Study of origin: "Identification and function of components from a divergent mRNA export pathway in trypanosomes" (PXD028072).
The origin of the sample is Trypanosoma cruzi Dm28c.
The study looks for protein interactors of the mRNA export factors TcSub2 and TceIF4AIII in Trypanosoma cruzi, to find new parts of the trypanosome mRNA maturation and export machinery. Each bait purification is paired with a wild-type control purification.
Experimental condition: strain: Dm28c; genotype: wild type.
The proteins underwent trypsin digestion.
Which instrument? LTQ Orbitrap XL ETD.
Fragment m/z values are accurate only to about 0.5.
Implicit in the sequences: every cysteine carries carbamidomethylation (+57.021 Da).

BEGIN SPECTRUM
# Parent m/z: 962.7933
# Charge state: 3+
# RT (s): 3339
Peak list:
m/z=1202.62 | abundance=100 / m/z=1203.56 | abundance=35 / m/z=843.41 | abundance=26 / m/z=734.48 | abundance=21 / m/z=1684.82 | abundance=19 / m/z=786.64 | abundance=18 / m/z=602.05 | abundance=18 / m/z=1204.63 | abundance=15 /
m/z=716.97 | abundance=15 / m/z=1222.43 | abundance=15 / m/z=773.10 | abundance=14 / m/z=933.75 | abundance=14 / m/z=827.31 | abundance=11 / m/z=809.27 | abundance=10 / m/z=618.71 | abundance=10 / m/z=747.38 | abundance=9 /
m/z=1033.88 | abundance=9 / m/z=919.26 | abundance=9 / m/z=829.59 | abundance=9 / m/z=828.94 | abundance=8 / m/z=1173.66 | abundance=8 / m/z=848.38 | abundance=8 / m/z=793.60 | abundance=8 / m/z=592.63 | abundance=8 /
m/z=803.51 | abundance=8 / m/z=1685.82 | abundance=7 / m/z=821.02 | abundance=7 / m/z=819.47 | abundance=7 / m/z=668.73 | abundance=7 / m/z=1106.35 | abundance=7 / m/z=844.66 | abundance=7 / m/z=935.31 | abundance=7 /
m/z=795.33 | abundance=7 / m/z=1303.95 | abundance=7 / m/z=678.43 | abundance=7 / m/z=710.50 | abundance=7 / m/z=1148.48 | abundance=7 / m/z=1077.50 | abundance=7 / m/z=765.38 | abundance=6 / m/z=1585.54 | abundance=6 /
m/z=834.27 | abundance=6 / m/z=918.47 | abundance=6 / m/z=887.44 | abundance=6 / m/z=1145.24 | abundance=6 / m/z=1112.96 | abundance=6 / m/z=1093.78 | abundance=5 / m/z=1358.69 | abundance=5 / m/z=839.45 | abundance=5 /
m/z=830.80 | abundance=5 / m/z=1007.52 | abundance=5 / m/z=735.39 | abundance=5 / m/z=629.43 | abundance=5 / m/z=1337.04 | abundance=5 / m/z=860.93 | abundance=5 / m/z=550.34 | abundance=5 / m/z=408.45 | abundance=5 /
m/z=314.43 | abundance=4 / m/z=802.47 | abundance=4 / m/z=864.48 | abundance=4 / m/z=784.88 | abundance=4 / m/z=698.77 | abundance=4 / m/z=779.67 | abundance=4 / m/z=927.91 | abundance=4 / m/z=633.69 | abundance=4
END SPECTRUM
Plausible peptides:
* IPAYFAASGEKETYGVPEELTDDEVR (good)
Calculated mass: 2885.3607 Da
Precursor error: -0.9 ppm
Bonds covered: 4 of 25
Organism: Trypanosoma cruzi
Order not fixed by the main ion series: I1-S8, G9-E10, K11-Y14, G15-V16, P17-R26
Ion assignments:
1202.62: y10
602.05: y10^2+
1358.69: y12
1033.88: y18^2+
1007.52: b10
1684.82: b16
843.41: b16^2+
829.59: y7-H2O
734.48: y6 or b7
1203.56: y10 13C
1685.82: b16 13C